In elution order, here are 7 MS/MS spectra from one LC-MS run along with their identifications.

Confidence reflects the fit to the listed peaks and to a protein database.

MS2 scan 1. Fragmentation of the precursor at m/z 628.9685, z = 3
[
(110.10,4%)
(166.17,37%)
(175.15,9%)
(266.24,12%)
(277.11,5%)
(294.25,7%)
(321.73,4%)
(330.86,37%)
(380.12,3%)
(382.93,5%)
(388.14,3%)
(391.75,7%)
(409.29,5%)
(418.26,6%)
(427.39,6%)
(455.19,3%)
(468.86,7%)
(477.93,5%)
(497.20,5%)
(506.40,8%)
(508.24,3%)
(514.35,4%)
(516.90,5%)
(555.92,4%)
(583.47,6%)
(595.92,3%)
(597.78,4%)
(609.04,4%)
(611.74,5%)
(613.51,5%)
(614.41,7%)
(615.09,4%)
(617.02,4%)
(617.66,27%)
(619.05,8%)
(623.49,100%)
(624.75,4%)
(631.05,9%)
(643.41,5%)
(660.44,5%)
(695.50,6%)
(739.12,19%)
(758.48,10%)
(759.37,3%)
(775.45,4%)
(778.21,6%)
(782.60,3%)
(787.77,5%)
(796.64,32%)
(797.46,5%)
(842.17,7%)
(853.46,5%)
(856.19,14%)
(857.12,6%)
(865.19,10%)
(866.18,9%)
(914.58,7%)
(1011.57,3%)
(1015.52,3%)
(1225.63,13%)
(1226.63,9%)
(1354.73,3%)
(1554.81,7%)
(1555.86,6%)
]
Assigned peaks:
mz,ion
175.15,y1 +R
166.17,y2(2+) +R
660.44,y5 +EAE
330.86,y5(2+)
775.45,y6 +D
516.90,y9(2+) +TGV
595.92,y11(2+) +SA
739.12,y15(2+)
796.64,y16(2+) +D
294.25,b2 +HR
409.29,b3 +D
853.46,b9
427.39,b9(2+)
477.93,b10(2+) +T
1011.57,b11 +G
506.40,b11(2+)
555.92,b12(2+) +V
1225.63,b13 +D
613.51,b13(2+)
1354.73,b14 +E
1554.81,b16 +AE
856.19,b17(2+) +R
514.35,y4-17
643.41,y5-17
758.48,y6-17
914.58,y8-17
1015.52,y9-17
277.11,b2-17
418.26,b9-18(2+)
468.86,b10-18(2+)
266.24,a2 or y4(2+)
759.37,y6-17 M+1
1226.63,b13 M+1
1555.86,b16 M+1
Suggested sequence: HRDSAAGSATGVDEAERR
Certainty: very high, 99%
Modified residues: none
Chemical formula: C73H121N29O30
Calculated monoisotopic mass: 1883.8834 Da
Share of listed intensity explained: 53%

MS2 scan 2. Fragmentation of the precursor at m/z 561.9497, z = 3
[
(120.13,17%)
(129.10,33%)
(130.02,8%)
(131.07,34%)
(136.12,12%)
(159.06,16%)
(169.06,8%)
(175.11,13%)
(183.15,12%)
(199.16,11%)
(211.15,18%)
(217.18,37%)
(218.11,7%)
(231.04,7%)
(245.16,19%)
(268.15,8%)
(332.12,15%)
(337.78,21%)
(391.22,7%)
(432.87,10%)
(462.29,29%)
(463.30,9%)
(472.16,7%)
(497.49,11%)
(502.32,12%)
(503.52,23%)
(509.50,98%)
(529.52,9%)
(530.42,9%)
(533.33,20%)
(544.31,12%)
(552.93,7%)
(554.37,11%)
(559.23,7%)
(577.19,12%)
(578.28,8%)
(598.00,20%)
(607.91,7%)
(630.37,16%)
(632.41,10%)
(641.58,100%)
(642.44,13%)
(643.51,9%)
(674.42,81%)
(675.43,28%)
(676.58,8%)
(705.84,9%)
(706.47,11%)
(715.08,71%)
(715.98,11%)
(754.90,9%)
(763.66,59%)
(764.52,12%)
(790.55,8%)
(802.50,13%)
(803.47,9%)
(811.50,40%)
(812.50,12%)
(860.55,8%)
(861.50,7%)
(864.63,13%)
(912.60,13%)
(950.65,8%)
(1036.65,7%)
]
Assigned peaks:
mz,ion
175.11,y1 +R
462.29,y4 +TVS
674.42,y6 +PD
337.78,y6(2+)
802.50,y7 +K
1036.65,y9 +SF
598.00,y11(2+) +SA
641.58,y12(2+) +S
715.08,y13(2+) +F
763.66,y14(2+) +P
509.50,y14(3+)
159.06,b2 +SA
245.16,y2-17
472.16,b5-18
630.37,b7-18
432.87,b9-18(2+)
131.07,a2
554.37,y10(2+) or b11(2+)
577.19,b6 or y5
120.13,Imm-F
463.30,y4 M+1
675.43,y6 M+1
Suggested sequence: SAPFSSASFKPDTVSR
Certainty: very high, 99%
Modified residues: none
Chemical formula: C74H114N20O25
Calculated monoisotopic mass: 1682.8264 Da
Share of listed intensity explained: 57%

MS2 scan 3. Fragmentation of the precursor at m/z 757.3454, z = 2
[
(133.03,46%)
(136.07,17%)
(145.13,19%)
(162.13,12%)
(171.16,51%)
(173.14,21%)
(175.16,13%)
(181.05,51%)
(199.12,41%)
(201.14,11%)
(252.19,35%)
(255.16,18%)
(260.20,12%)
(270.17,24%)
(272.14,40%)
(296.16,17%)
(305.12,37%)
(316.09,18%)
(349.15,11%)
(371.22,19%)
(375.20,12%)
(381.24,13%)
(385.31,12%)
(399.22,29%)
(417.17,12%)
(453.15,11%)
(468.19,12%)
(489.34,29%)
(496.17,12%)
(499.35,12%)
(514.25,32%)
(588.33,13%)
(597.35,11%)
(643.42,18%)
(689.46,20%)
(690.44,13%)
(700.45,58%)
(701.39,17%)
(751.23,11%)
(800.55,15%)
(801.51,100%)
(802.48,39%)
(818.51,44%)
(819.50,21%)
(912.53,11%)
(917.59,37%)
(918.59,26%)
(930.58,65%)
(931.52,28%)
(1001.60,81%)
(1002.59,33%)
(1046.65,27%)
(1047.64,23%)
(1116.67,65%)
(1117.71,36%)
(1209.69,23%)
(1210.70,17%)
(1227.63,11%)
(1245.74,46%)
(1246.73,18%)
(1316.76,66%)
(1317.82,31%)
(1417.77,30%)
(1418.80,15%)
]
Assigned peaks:
mz,ion
260.20,y2 +LK
375.20,y3 +D
489.34,y4 +N
588.33,y5 +V
689.46,y6 +T
818.51,y7 +E
917.59,y8 +V
1046.65,y9 +E
1209.69,y10 +Y
145.13,b2 +SG
305.12,b3 +C[Carbamidomethyl]
468.19,b4 +Y
597.35,b5 +E
800.55,y7-18
136.07,Imm-Y
819.50,y7 M+1
918.59,y8 M+1
1047.64,y9 M+1
1210.70,y10 M+1
Suggested sequence: SGC[Carbamidomethyl]YEVETVNDLK
Certainty: very high, 99%
Modified residues: carbamidomethylation on C3
Chemical formula: C63H100N16O25S
Calculated monoisotopic mass: 1512.6766 Da
Share of listed intensity explained: 24%

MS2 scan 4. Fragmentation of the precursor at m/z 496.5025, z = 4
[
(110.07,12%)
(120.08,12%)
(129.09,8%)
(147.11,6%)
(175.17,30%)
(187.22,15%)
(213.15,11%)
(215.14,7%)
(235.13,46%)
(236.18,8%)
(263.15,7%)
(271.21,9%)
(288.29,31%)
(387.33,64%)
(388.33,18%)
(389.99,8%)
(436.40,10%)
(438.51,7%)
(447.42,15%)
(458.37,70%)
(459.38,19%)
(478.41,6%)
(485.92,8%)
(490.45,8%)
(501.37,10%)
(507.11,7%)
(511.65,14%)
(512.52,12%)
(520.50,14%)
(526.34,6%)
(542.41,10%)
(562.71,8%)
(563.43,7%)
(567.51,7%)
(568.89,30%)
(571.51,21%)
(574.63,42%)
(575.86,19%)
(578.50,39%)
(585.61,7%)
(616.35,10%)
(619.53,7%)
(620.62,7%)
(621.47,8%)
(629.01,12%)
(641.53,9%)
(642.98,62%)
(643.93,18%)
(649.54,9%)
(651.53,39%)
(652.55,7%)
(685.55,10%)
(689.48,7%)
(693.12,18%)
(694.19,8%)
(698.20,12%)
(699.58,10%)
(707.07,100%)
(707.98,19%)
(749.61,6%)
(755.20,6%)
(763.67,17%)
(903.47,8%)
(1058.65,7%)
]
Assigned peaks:
mz,ion
175.17,y1 +R
288.29,y2 +L
387.33,y3 +V
458.37,y4 +A
571.51,y5 +L
699.58,y6 +Q
447.42,y11(3+)
574.63,y14(3+) +QRP
263.15,b2 +DF
903.47,b7
578.50,b9(2+) +HD
642.98,b10(2+) +E
707.07,b11(2+) +Q
763.67,b12(2+) +L
271.21,y2-17
235.13,a2
616.35,a5
110.07,Imm-H
120.08,Imm-F
388.33,y3 M+1
459.38,y4 M+1
Suggested sequence: DFQRPVC[Carbamidomethyl]HDEQLAVLR
Certainty: very high, 99%
Modified residues: carbamidomethylation on C7
Chemical formula: C85H135N27O26S
Calculated monoisotopic mass: 1981.9792 Da
Share of listed intensity explained: 58%

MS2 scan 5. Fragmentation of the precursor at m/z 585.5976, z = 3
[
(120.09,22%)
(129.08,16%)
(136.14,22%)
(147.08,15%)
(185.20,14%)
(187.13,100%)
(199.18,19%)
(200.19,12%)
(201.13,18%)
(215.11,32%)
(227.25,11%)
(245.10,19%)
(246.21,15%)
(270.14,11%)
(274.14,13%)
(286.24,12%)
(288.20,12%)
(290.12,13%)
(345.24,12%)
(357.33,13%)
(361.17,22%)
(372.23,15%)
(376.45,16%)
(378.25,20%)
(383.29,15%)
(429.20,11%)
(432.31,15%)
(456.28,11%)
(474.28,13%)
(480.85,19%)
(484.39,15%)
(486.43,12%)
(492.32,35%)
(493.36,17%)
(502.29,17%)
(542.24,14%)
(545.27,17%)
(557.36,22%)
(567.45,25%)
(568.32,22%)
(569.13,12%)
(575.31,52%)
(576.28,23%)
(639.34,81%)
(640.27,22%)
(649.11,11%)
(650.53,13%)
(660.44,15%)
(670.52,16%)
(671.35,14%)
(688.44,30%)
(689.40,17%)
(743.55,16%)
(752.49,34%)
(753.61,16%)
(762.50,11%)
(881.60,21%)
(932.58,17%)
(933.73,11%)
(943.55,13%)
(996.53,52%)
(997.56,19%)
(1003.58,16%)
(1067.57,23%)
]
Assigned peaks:
mz,ion
147.08,y1 +K
378.25,y3 +C[Carbamidomethyl]A
492.32,y4 +N
639.34,y5 +M[Oxidation]
752.49,y6 +I
881.60,y7 +E
996.53,y8 +D
1067.57,y9 +A
215.11,b2 +TI
286.24,b3 +A
575.31,b5 +EC[Carbamidomethyl]
688.44,b6 +L
1003.58,b9 +ADE
502.29,b9(2+)
474.28,y4-18
557.36,b5-18
187.13,a2
660.44,a6
576.28,b5 M+1
640.27,y5 M+1
753.61,y6 M+1
997.56,y8 M+1
Suggested sequence: TIAEC[Carbamidomethyl]LADEIM[Oxidation]NC[Carbamidomethyl]AK
Certainty: very high, 99%
Modified residues: carbamidomethylation on C5, oxidation on M11 and carbamidomethylation on C13
Chemical formula: C70H119N19O27S3
Calculated monoisotopic mass: 1753.7685 Da
Share of listed intensity explained: 51%

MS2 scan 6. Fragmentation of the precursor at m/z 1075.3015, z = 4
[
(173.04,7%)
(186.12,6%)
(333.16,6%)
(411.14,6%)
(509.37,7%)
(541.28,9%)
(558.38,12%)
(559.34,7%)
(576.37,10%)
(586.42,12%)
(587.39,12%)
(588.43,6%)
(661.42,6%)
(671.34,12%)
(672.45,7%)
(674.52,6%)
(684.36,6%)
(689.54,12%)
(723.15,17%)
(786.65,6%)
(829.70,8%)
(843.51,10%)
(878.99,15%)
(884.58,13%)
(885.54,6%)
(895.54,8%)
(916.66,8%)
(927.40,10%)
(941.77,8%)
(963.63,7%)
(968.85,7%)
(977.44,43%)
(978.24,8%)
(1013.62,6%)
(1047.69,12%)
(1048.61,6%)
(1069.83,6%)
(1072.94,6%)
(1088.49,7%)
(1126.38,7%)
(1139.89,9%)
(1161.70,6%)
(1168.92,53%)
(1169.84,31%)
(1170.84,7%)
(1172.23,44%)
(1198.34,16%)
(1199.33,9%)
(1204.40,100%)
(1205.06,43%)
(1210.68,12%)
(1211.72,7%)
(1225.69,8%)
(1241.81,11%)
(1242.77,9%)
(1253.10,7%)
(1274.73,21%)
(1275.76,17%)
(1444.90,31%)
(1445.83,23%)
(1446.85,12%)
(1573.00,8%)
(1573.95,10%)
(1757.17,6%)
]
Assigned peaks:
mz,ion
586.42,y5
884.58,y8 +GQL
1047.69,y9 +Y
1210.68,y10 +Y
674.52,y11(2+) +H
1444.90,y12 +P
723.15,y12(2+)
1573.00,y13 +Q
843.51,y14(2+) +I
878.99,y15(2+) +A
977.44,y17(2+) +PV
1069.83,y19(2+) +NA
1168.92,y21(2+) +PT
895.54,y24(3+) +SFL
1204.40,y32(3+)
1241.81,y33(3+) +L
173.04,b2 +TA
576.37,b6
689.54,b7 +L
786.65,b8 +P
541.28,b11(2+) +PPT
558.38,b6-18
963.63,b10-17
916.66,b17-18(2+)
661.42,a7
1198.34,y32-18(3+) or y32-17(3+)
885.54,y8 M+1
1048.61,y9 M+1
1211.72,y10 M+1
1445.83,y12 M+1
Suggested sequence: TAAGQFLPPPTYKDQSFLPTNAPVAIQPHYYGQLPSVQR
Certainty: high, 90%
Modified residues: none
Chemical formula: C199H297N51O56
Calculated monoisotopic mass: 4297.1960 Da
Share of listed intensity explained: 56%

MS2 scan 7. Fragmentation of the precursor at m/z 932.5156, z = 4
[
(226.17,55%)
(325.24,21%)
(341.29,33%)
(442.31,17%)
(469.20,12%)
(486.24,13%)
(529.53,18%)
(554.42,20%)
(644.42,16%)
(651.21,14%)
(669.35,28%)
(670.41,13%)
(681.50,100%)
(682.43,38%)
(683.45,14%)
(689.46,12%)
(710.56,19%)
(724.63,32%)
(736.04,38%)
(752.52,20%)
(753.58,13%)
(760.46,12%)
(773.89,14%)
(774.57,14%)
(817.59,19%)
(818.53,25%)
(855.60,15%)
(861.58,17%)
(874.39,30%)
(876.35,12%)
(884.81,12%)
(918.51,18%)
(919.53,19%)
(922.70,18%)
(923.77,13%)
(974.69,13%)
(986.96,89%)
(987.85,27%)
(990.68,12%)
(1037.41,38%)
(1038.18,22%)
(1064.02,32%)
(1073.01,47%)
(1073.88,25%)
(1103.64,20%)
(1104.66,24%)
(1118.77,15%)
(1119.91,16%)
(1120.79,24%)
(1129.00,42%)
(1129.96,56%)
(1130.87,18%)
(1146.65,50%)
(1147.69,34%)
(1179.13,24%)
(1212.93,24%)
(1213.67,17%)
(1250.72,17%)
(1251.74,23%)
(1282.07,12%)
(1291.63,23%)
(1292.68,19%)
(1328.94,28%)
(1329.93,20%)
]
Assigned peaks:
mz,ion
681.50,y7
752.52,y8 +A
922.70,y10 +GL
1118.77,y12 +PV
1328.94,y14 +PL
874.39,y18(2+)
1037.41,y21(2+) +TPQ
1073.01,y22(2+) +A
1129.00,y23(2+) +L
1179.13,y24(2+) +V
1291.63,y26(2+) +PQ
861.58,y26(3+)
669.35,b6
1146.65,b11
736.04,b14(2+) +PQV
341.29,b3 or y7(2+)
442.31,b4 or y4
986.96,y20(2+) or y30(3+)
670.41,b6 M+1
682.43,y7 M+1
923.77,y10 M+1
1147.69,b11 M+1
1329.93,y14 M+1
Suggested sequence: DPQTQVTFTGAPQVLATPQPLHAPLPVGLAPAAAPVR
Certainty: high, 90%
Modified residues: none
Chemical formula: C170H272N46O48
Calculated monoisotopic mass: 3726.0257 Da
Share of listed intensity explained: 49%

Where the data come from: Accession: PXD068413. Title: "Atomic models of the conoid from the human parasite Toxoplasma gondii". Sample origin: Toxoplasma gondii. Cleaved with trypsin. Acquired on Orbitrap Eclipse. Fragments were measured at unit resolution, so match them within 0.5 m/z.